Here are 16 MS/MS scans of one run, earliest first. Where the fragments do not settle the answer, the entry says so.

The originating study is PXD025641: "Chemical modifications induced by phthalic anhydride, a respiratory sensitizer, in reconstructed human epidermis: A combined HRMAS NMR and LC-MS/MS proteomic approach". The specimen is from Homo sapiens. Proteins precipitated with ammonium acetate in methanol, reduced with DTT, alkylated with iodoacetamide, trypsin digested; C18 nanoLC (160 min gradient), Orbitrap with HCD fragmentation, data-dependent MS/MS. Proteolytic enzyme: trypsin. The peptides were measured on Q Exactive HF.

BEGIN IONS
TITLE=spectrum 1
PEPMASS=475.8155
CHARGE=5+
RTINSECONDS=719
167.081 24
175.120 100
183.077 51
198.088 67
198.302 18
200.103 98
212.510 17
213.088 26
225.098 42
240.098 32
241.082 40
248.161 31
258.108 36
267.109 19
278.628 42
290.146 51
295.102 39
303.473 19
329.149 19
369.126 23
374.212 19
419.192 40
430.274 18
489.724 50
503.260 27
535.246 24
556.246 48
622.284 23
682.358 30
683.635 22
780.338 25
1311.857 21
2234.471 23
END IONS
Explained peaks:
- y1, 175.120
- b3-H2O, 198.088
- y2, 290.146
- y8(2+), 489.724
- y4, 556.246
- y4(2+), 278.628
- y3, 419.192
- y6, 780.338
Top candidate: GSAQ(deam)EQSRDGSRHPTSHHEDR - 0.40 / GSAQEQ(deam)SRDGSRHPTSHHEDR - 0.35 / GSAQEQSRDGSRHPTSHHEDR selected as M+1 - 0.15
Either deamidation, or the instrument picked a heavier isotope.
Source protein: Filaggrin (FLG, P20930)
Position in protein: 3565-3585
Species: Homo sapiens

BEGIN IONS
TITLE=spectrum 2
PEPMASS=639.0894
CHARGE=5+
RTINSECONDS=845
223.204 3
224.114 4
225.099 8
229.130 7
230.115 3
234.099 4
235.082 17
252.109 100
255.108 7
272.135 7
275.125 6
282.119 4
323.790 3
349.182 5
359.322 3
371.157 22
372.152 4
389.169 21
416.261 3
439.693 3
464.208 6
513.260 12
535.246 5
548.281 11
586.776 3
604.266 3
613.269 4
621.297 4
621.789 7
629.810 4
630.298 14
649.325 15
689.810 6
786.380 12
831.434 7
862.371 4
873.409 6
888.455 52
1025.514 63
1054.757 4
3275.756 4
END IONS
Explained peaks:
- y6, 649.325
- y7, 786.380
- y5, 548.281
- b6(2+), 272.135
- y8, 873.409
- y13(2+), 689.810
Top candidate: GGRQGSHHEQ(deam)SVDRSGHSGSHHSHTTSQGR - 0.20 / GGRQ(deam)GSHHEQSVDRSGHSGSHHSHTTSQGR - 0.20 / GGRQGSHHEQSVDRSGHSGSHHSHTTSQGR selected as M+1 - 0.15 / other - 0.45
Either deamidation, or the instrument picked a heavier isotope.

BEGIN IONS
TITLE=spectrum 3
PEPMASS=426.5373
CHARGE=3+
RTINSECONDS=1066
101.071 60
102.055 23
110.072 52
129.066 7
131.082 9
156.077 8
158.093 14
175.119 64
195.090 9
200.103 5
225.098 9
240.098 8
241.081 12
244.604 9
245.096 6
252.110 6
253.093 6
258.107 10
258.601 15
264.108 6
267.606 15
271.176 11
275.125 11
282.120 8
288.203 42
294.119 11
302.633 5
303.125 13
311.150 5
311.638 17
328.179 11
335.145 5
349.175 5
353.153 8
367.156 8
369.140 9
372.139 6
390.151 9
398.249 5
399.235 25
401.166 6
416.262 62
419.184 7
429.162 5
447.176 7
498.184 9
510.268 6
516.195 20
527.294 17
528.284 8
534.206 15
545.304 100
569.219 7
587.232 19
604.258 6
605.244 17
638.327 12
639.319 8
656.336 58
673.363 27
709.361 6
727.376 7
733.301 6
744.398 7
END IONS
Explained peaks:
- y4, 545.304
- y1, 175.119
- y3, 416.262
- imm Q, 101.071
- y5-NH3, 656.336
- imm H, 110.072
- y2, 288.203
- y5, 673.363
- y3-NH3, 399.235
- imm E, 102.055
- b5-H2O, 516.195
- b6-H2O, 587.232
- y4-H2O, 527.294
- b6, 605.244
- b5(2+), 267.606
- b5, 534.206
- b5-H2O(2+), 258.601
- y1-NH3, 158.093
- b6(2+), 303.125
- internal-HH, 275.125
- y5-H2O(2+), 328.179
- y2-NH3, 271.176
- b6-H2O(2+), 294.119
- internal-QE, 258.107
- a2, 225.098
- internal-HG, 195.090
- b3, 390.151
- internal-QE-H2O, 240.098
- b7(2+), 367.156
- internal-HGS, 282.120
- b4, 447.176
- y6, 744.398
- y6-NH3, 727.376
- internal-HGS-H2O, 264.108
- b7, 733.301
- b2, 253.093
- b3-H2O, 372.139
- b4-H2O, 429.162
- internal-AQ, 200.103
- y3-H2O, 398.249
Top candidate: N(deam)HHGSAQEQLR - 0.98
Monoisotopic mass: 1276.5909 Da
Share of listed intensity explained: 82%
Source protein: Filaggrin (FLG, P20930)
Species: Homo sapiens

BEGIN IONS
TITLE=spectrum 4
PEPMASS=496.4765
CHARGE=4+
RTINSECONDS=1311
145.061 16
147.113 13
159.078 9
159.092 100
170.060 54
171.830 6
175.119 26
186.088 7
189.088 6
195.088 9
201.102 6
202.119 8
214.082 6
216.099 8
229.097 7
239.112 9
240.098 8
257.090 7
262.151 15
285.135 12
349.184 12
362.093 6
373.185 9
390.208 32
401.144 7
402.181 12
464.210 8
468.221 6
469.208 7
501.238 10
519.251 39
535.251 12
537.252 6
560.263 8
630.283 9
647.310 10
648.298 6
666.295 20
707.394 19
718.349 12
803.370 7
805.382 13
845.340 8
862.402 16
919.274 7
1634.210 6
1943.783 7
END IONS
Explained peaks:
- imm W, 159.092
- y4, 519.251
- y3, 390.208
- y1, 175.119
- internal-SG, 145.061
- y8, 862.402
- y2, 262.151
- y7, 805.382
- y6, 718.349
- y4-H2O, 501.238
- y5, 647.310
- internal-SA, 159.078
- internal-HG, 195.088
- y5-NH3, 630.283
- y3-NH3, 373.185
- internal-QS, 216.099
Top candidate: WSGSASRN(deam)HHGSAQEQSR - 0.80 / WSGSASRNHHGSAQEQSR selected as M+1 - 0.05
Either deamidation, or the instrument picked a heavier isotope.
Source protein: Filaggrin (FLG, P20930)
Position in protein: 637-654
Species: Homo sapiens

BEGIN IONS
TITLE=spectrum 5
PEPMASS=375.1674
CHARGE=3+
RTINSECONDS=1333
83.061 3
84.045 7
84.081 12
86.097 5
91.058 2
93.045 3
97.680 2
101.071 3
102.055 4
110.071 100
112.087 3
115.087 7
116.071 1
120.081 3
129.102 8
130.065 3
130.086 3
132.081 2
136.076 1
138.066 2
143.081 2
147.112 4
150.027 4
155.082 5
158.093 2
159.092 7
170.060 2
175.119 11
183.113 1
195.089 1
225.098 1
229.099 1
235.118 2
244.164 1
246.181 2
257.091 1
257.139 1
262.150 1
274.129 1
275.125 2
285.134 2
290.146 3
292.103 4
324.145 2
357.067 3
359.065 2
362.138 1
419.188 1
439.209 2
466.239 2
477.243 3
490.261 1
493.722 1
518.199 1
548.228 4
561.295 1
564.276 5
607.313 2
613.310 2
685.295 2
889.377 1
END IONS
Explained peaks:
- imm H, 110.071
- y1, 175.119
- imm E-H2O, 84.045
- internal-PG, 155.082
- y4, 548.228
- imm E, 102.055
- imm F, 120.081
- imm R-NH3, 112.087
- y2, 290.146
- y1-NH3, 158.093
- y5, 685.295
- b2, 235.118
- b4, 439.209
- internal-FH, 285.134
- y3, 419.188
- b3-H2O, 274.129
- y7, 889.377
- internal-FH-CO, 257.139
- y8(2+), 493.722
Top candidate: HPGFHQ(deam)EDR - 0.90
Monoisotopic mass: 1122.4843 Da
Share of listed intensity explained: 57%
Source protein: Filaggrin (FLG, P20930)
Position in protein: 1308-1316
Species: Homo sapiens

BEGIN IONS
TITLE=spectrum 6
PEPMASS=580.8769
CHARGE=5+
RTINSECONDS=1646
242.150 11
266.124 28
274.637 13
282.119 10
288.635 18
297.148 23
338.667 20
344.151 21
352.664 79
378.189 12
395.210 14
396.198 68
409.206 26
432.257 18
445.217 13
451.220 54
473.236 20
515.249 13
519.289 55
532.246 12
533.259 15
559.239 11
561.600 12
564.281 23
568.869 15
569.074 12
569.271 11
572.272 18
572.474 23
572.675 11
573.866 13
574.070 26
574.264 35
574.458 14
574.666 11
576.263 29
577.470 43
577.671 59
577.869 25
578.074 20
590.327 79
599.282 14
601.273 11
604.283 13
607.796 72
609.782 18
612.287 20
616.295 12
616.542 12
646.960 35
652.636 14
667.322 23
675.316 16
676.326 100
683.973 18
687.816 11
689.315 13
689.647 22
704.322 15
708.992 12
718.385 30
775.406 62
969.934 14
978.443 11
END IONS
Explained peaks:
- y14(2+), 676.326
- y6, 590.327
- b6(2+), 352.664
- y13(2+), 607.796
- y8, 775.406
- y5, 519.289
- y14(3+), 451.220
- y7, 718.385
- b7(2+), 409.206
- y14-H2O(2+), 667.322
- y12(2+), 564.281
- b6-NH3(2+), 344.151
- b8(2+), 473.236
- y4, 432.257
- b11(2+), 609.782
- b6, 704.322
- y13-NH3(2+), 599.282
- b20(3+), 708.992
- b11-NH3(2+), 601.273
- internal-LQ, 242.150
- b13-H2O(2+), 687.816
- b3, 282.119
Top candidate: HGSRHQ(deam)LQSADSSRHSGTGHGQASSAVR selected as M+1 - 0.90
Monoisotopic mass: 2898.3578 Da
Share of listed intensity explained: 48%
Source protein: Filaggrin (FLG, P20930)
Position in protein: 708-735
Species: Homo sapiens

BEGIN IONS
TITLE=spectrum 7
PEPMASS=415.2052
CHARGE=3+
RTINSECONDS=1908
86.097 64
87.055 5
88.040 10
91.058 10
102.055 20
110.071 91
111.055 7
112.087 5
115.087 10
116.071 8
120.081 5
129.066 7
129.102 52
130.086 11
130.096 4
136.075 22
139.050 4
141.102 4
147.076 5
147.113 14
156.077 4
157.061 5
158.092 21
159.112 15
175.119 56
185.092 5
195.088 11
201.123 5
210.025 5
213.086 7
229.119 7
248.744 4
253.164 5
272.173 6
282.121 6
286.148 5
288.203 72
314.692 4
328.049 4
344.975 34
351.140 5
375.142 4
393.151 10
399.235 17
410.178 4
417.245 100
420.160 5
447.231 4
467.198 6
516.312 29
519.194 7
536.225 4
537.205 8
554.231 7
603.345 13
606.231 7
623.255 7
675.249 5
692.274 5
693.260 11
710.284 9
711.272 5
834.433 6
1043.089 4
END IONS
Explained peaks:
- y3, 417.245
- imm H, 110.071
- y2, 288.203
- imm L/I, 86.097
- y1, 175.119
- y4, 516.312
- y1-NH3, 158.092
- imm E, 102.055
- y3-H2O, 399.235
- y5, 603.345
- internal-HG, 195.088
- a1, 88.040
- b3-NH3, 393.151
- b7-H2O, 710.284
- b5-NH3, 537.205
- internal-VE, 229.119
- b5, 554.231
- b6-H2O, 623.255
- y8, 834.433
- b4, 467.198
- internal-HGS, 282.121
- internal-VE-CO, 201.123
- b7-NH3, 711.272
- imm R-NH3, 112.087
- b3, 410.178
- b5-H2O, 536.225
Top candidate: DR(cit)HGSSSVELR - 0.90
Monoisotopic mass: 1242.5953 Da
Share of listed intensity explained: 64%
Source protein: Filaggrin-2 (FLG2, Q5D862)
Position in protein: 195-205
Species: Homo sapiens

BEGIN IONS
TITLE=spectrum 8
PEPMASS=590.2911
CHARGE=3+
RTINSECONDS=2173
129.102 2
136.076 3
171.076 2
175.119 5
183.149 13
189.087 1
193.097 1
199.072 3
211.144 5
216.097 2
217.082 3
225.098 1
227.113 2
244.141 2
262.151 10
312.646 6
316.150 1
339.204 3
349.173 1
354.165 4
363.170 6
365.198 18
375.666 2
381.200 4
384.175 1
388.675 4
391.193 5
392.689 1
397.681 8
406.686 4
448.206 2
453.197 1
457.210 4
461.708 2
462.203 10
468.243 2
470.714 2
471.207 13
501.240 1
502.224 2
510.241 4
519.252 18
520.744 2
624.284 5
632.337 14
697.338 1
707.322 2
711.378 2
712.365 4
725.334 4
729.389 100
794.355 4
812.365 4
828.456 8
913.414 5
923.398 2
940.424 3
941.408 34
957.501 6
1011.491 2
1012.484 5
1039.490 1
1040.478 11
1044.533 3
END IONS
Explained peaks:
- y6, 729.389
- b8, 941.408
- y4, 519.252
- y6(2+), 365.198
- y5, 632.337
- b8(2+), 471.207
- internal-PL-CO, 183.149
- b9, 1040.478
- b8-H2O(2+), 462.203
- y2, 262.151
- y7, 828.456
- b7-H2O(2+), 397.681
- b6(2+), 363.170
- y8, 957.501
- b5(2+), 312.646
- y1, 175.119
- a8, 913.414
- a9, 1012.484
- y3, 391.193
- b5, 624.284
- internal-PL, 211.144
- b7, 812.365
- b6-H2O(2+), 354.165
- b4, 510.241
- b7-H2O, 794.355
- b7(2+), 406.686
- y6-NH3, 712.365
- b3, 381.200
- b6, 725.334
- internal-PLQ, 339.204
- internal-SQ(deam), 217.082
- y9, 1044.533
- internal-SQ(deam)-H2O, 199.072
- y4-NH3, 502.224
- b2, 244.141
- b6-H2O, 707.322
- b8-H2O, 923.398
- internal-TS-H2O, 171.076
- b9(2+), 520.744
- b2-NH3, 227.113
- internal-PLQE, 468.243
- internal-NT, 216.097
- y6-H2O, 711.378
- internal-SQ(deam)V, 316.150
- internal-TS, 189.087
- y4-H2O, 501.240
- a6, 697.338
Top candidate: SRHENTSQ(deam)VPLQESR - 0.99
Monoisotopic mass: 1767.8500 Da
Share of listed intensity explained: 92%
Source protein: Filaggrin (FLG, P20930)
Position in protein: 274-288
Species: Homo sapiens

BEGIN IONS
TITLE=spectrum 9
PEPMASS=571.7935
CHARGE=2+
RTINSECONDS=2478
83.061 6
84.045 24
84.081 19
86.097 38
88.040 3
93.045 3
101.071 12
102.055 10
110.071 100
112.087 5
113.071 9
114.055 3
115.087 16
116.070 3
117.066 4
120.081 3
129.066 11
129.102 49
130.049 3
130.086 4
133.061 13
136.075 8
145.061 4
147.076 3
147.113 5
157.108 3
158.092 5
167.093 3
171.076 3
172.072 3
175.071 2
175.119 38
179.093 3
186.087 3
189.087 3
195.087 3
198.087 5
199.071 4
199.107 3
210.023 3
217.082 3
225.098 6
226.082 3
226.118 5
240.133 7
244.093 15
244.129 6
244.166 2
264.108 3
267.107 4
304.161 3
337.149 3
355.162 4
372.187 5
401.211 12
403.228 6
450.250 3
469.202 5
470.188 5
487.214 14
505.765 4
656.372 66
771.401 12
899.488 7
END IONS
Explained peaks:
- y6, 656.372
- y1, 175.119
- imm L/I, 86.097
- imm Q-NH3, 84.045
- imm K-NH3, 84.081
- b2, 244.093
- b4, 487.214
- y7, 771.401
- imm Q, 101.071
- y8, 899.488
- y3, 403.228
- b3, 372.187
- imm R-NH3, 112.087
- b4-H2O, 469.202
- y1-NH3, 158.092
- b4-NH3, 470.188
- b3-NH3, 355.162
- y9-NH3(2+), 505.765
- y8(2+), 450.250
- a1, 88.040
- y1-H2O, 157.108
- b2-H2O, 226.082
Top candidate: N(deam)QKDPGVLDR - 0.75 / NQ(deam)KDPGVLDR - 0.20
Too few site-determining ions to place the modification firmly.
Source protein: Protein S100-A11 (S100A11, P31949)
Position in protein: 53-62
Species: Homo sapiens

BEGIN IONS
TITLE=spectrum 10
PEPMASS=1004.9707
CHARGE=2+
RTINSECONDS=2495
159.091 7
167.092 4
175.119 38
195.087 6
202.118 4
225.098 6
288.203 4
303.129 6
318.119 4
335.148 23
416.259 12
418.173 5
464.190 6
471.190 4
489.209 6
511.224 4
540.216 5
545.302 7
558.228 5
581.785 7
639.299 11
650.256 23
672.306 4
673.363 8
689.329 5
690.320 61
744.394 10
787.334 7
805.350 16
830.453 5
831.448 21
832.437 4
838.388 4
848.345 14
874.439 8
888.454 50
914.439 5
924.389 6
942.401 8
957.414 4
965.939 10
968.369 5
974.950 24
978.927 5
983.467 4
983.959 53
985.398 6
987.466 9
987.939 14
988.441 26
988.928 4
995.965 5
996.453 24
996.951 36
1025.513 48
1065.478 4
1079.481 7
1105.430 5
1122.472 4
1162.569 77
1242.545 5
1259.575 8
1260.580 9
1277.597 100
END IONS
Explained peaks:
- y11, 1277.597
- y10, 1162.569
- y8, 888.454
- y9, 1025.513
- y1, 175.119
- prec-NH3(2+)+i, 996.951
- prec-NH3(2+), 996.453
- y3, 416.259
- y11(2+), 639.299
- y6, 744.394
- y11-NH3, 1260.580
- y5, 673.363
- y11-H2O, 1259.575
- y10(2+), 581.785
- imm W, 159.091
- y4, 545.302
- internal-SGSA, 303.129
- b5, 489.209
- internal-HG, 195.087
- b6-H2O, 558.228
- prec-H2O(2+), 995.965
- b4, 418.173
- internal-HG-CO, 167.092
- y2, 288.203
Top candidate: WSGSASRN(deam)HHGSAQEQLR - 0.90
Monoisotopic mass: 2007.9259 Da
Share of listed intensity explained: 53%
Source protein: Filaggrin (FLG, P20930)
Species: Homo sapiens

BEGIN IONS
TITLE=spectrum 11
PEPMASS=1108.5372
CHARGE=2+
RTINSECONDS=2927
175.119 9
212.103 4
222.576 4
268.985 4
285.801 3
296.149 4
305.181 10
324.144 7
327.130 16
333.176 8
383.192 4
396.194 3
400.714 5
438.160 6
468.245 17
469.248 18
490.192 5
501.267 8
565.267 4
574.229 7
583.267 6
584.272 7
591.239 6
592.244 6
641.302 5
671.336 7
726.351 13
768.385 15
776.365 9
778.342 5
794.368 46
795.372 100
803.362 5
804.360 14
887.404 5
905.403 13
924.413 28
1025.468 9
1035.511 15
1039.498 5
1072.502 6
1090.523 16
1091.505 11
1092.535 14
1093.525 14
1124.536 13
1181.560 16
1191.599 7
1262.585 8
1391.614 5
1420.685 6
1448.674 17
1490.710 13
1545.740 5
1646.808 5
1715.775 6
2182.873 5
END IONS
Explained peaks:
- b16, 1448.674
- b4-H2O, 327.130
- b13, 1181.560
- y8, 768.385
- y11, 1035.511
- y12, 1092.535
- b8, 726.351
- b12, 1124.536
- y16, 1490.710
- b11, 1025.468
- y5, 501.267
- y3, 333.176
- y13, 1191.599
- y7, 671.336
- b19, 1715.775
- a16, 1420.685
- b17, 1545.740
- y17, 1646.808
- internal-EVGP, 383.192
Top candidate: GETGPAGRP(ox)GEVGPP(ox)GPP(ox)GPAGEK - 0.35 / other - 0.65

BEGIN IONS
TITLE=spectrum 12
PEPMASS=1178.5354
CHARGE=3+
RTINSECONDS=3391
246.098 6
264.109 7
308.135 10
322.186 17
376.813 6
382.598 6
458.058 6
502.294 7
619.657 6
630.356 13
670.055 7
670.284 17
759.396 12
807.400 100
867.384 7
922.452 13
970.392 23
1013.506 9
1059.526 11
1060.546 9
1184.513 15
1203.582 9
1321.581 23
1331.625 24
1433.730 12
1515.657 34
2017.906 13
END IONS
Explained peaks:
- b14, 1515.657
- y11, 1331.625
- b9, 970.392
- b12, 1321.581
- b6, 670.284
- b11, 1184.513
- y5, 630.356
- y7, 922.452
- y6, 759.396
- y8, 1059.526
- b3-H2O, 308.135
- y10, 1203.582
- y4, 502.294
Top candidate: HSTSQEGQDTIHGHPGSSSGGRQGSHYEQLVDR selected as M+2 - 0.65 / HSTSQEGQDTIHGHPGSSSGGRQ(deam)GSHYEQLVDR selected as M+1 - 0.25
Either deamidation, or the instrument picked a heavier isotope.
Source protein: Filaggrin (FLG, P20930)
Position in protein: 2452-2484
Species: Homo sapiens

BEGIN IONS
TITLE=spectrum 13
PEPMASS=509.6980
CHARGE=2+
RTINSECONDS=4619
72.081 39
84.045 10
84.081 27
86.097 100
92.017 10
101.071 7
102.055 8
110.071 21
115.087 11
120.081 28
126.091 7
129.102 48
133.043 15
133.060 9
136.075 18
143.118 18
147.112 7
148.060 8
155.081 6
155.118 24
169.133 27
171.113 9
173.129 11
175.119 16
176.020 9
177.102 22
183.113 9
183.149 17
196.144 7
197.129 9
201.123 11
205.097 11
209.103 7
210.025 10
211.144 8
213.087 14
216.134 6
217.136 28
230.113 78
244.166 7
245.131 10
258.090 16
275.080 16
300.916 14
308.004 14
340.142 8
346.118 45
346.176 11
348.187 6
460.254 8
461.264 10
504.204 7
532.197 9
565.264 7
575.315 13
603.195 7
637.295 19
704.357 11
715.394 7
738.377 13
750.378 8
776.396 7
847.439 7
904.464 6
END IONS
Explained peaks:
- y2, 230.113
- b3, 346.118
- b2, 275.080
- a1, 133.043
- y2-NH3, 213.087
- y1, 133.060
- b4, 532.197
- a4, 504.204
Top candidate: C(cam)NAWPC(cam)PN - 0.98
Monoisotopic mass: 1017.3797 Da
Share of listed intensity explained: 19%
Source protein: Gap junction beta-2 protein (GJB2, P29033)
Position in protein: 169-176
Species: Homo sapiens

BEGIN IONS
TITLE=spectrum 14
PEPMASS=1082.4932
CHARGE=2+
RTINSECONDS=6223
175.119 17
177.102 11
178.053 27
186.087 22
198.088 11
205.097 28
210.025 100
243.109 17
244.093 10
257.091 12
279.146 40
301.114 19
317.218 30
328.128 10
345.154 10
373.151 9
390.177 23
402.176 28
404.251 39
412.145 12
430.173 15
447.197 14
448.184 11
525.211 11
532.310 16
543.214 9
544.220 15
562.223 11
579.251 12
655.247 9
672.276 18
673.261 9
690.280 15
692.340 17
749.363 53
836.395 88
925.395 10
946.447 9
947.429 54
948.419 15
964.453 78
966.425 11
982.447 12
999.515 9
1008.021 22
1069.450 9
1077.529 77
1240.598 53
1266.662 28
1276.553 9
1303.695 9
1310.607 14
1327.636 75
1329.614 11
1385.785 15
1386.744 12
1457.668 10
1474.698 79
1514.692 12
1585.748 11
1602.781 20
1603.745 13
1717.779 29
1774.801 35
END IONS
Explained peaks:
- y8, 836.395
- y13, 1474.698
- y9, 964.453
- y10, 1077.529
- y12, 1327.636
- y9-NH3, 947.429
- y7, 749.363
- y11, 1240.598
- y4, 404.251
- y16, 1774.801
- y3, 317.218
- y15, 1717.779
- b2, 205.097
- b4, 390.177
- internal-GQ, 186.087
- y14, 1602.781
- internal-QGN(deam), 301.114
- b7-H2O, 672.276
- internal-GGQ, 243.109
- y6, 692.340
- y5, 532.310
- b7, 690.280
- b6-H2O, 544.220
- b5-NH3, 430.173
- b5, 447.197
- y12-NH3, 1310.607
- b6, 562.223
- a2, 177.102
- y14-NH3, 1585.748
- internal-GN(deam)QF, 448.184
- y13-NH3, 1457.668
- internal-N(deam)Q, 244.093
- b10-H2O, 1069.450
- b4-NH3, 373.151
- y9-H2O, 946.447
- b7-NH3, 673.261
Top candidate: FGGQGN(deam)QFSYIQSGC(cam)QSGIK - 0.90 / FGGQGNQ(deam)FSYIQSGC(cam)QSGIK - 0.10
Too few site-determining ions to place the modification firmly.
Monoisotopic mass: 2162.9691 Da
Share of listed intensity explained: 68%
Source protein: Filaggrin-2 (FLG2, Q5D862)
Position in protein: 303-322
Species: Homo sapiens

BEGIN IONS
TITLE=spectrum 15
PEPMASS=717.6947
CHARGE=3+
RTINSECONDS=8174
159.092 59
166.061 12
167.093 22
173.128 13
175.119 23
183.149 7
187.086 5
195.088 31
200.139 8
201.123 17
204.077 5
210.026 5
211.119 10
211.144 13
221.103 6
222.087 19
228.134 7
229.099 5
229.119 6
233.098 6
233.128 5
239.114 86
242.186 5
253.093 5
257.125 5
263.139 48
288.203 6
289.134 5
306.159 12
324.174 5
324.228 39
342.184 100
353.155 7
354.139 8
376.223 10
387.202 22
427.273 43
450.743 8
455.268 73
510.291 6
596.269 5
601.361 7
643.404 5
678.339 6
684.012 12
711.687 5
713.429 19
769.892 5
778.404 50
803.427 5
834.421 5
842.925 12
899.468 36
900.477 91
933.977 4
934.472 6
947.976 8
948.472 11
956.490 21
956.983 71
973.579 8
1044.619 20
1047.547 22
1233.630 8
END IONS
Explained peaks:
- b2, 239.114
- y15(2+), 956.983
- y12(2+), 778.404
- y3-NH3, 427.273
- y14(2+), 899.468
- y1, 175.119
- y13(2+), 842.925
- y16(3+), 684.012
- y15-NH3(2+), 948.472
- a2, 211.119
- y15-H2O(2+), 947.976
- b3, 354.139
- b2-H2O, 221.103
- y8(2+), 510.291
- b5, 596.269
- y12-NH3(2+), 769.892
- prec-H2O(3+), 711.687
Top candidate: THN(deam)LEPYFESFINNLRR - 0.85 / other - 0.15
Monoisotopic mass: 2150.0545 Da
Share of listed intensity explained: 33%
Source protein: Keratin, type II cytoskeletal 1 (KRT1, P04264)
Position in protein: 224-240
Species: Homo sapiens

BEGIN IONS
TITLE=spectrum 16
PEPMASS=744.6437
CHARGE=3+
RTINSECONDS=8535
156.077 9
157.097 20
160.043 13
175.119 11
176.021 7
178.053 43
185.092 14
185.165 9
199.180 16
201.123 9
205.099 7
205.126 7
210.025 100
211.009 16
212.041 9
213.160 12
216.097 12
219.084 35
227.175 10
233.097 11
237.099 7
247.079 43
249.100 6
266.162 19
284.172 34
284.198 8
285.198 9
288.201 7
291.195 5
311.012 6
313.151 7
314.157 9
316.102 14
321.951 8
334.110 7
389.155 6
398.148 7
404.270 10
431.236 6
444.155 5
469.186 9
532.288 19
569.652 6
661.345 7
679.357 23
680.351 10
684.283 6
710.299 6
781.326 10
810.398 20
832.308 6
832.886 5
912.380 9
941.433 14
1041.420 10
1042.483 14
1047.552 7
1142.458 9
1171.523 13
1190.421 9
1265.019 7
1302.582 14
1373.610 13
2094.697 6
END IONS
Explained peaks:
- y2, 284.172
- y5, 679.357
- y6, 810.398
- y4, 532.288
- y2-H2O, 266.162
- y7, 941.433
- y8, 1042.483
- y10, 1302.582
- y11, 1373.610
- y9, 1171.523
- internal-MEHA, 469.186
- internal-MEH, 398.148
- y5-H2O, 661.345
- y3, 431.236
Top candidate: M(ox)PSQ(deam)MEHAMETMMFTFHK selected as M+1 - 0.35 / M(ox)PSQMEHAMETMMFTFHK selected as M+2 - 0.30 / MPSQM(ox)EHAMETMMFTFHK selected as M+2 - 0.15 / MP(ox)SQMEHAMETMMFTFHK selected as M+2 - 0.05 / other - 0.15
Source protein: Protein S100-A10 (S100A10, P60903)
Position in protein: 1-18
Species: Homo sapiens